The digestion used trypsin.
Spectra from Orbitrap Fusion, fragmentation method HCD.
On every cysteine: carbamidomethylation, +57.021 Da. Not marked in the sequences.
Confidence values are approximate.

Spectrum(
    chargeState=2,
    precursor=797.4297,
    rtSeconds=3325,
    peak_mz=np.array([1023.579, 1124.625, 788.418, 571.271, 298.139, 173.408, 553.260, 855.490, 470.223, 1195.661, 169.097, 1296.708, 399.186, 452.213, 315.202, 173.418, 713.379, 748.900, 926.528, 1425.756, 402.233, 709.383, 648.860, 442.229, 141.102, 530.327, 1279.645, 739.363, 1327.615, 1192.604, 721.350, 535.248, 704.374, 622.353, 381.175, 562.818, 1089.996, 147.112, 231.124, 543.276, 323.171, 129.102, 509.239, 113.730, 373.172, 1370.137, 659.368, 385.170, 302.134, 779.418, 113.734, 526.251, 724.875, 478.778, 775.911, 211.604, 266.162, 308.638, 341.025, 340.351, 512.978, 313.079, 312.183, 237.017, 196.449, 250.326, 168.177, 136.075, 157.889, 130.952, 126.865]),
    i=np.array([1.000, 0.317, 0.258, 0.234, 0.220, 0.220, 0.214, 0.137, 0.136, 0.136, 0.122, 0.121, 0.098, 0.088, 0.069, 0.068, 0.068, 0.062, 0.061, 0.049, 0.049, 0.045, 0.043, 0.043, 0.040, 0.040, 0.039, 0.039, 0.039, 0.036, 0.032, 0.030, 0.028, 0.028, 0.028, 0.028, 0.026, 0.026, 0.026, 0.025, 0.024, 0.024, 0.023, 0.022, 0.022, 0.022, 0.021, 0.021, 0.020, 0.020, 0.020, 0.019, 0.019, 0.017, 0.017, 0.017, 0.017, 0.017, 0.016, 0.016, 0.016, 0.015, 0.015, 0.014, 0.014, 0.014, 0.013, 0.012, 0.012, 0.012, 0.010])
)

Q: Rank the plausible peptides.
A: PAETATPAPVEKSPAK, 99%

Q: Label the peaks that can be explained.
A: 129.102 (y1-H2O); 141.102 (a2); 147.112 (y1); 169.097 (b2); 298.139 (b3); 302.134 (internal AET); 315.202 (y3); 373.172 (internal AETA); 381.175 (b4-H2O); 399.186 (b4); 402.233 (y4); 442.229 (a5); 452.213 (b5-H2O); 470.223 (b5); 530.327 (y5); 543.276 (a6); 553.260 (b6-H2O); 562.818 (y11++); 571.271 (b6); 622.353 (internal PAPVEK); 648.860 (y13++); 659.368 (y6); 704.374 (y14-H2O++); 713.379 (y14++); 721.350 (b8-H2O); 739.363 (b8); 748.900 (y15++); 788.418 (prec-H2O++); 855.490 (y8); 926.528 (y9); 1023.579 (y10); 1124.625 (y11); 1195.661 (y12); 1279.645 (b13); 1296.708 (y13); 1425.756 (y14)